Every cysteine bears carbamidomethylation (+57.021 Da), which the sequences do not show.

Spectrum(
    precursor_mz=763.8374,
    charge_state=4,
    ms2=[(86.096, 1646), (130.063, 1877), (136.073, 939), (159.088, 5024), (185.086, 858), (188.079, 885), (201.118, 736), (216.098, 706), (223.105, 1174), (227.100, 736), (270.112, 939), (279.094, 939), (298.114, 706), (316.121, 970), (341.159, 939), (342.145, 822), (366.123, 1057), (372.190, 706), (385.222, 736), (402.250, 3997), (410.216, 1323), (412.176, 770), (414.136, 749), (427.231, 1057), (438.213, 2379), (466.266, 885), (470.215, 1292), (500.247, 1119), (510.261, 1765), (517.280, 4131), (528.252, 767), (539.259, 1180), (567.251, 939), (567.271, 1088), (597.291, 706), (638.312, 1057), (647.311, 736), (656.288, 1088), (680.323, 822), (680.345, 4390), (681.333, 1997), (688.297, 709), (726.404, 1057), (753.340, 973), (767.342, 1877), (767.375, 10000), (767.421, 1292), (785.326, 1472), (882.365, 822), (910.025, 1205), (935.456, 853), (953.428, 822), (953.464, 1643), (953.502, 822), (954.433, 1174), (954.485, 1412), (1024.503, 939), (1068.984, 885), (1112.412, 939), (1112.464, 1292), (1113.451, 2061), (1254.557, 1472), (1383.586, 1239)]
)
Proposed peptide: AASPSELTCPPGWEWEDDAWSYDINR - 90%
PTMs: only the fixed ones
Chemical formula: C135H186N34O46S
Theoretical neutral mass: 3051.2981 Da
Mass error: +7.3 ppm
Matched intensity: 40%
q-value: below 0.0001
Protein match: Myoferlin (MYOF, Q9NZM1)
Taxon: Homo sapiens
Precursor neutral mass: 3051.320 Da
Order not shown by the fragments: A1-E14, I24-R26
Marked peaks: 86.096 L/I immonium | 385.222 y3-NH3 | 402.250 y3 | 500.247 y4-NH3 | 517.280 y4 | 638.312 b7-H2O | 656.288 int PGWEW | 680.345 y5 | 753.340 int PPGWEW | 767.375 y6 | 785.326 y12++ | 935.456 y7-H2O | 953.464 y7 | 1024.503 y8 | 1254.557 y10 | 1383.586 y11

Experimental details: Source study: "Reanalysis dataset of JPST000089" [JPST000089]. Organism of origin: Homo sapiens. Conditions of this sample: strain: TIG-120; material: dermal fibroblast cells. Protease used: trypsin. The data come from TripleTOF 5600.